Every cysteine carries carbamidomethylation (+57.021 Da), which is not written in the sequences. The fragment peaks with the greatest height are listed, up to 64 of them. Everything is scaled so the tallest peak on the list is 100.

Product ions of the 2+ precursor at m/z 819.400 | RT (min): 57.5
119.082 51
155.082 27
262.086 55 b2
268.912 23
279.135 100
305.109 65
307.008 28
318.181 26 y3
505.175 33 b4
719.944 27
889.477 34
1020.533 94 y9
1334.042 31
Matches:
1. TCNEIIEAFELGNK (90%)
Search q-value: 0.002
Taxon: Sordaria macrospora
Stretches of unproven order: T1-C2, N3-E4, I6-L11, G12-K14

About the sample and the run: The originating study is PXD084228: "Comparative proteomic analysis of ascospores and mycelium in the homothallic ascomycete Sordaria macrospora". Sample species: Sordaria macrospora. Recorded for this sample: genotype: wild type; medium: SWG medium. Digestion of the proteins employed trypsin. Instrument and fragmentation method: Q Exactive HF, HCD.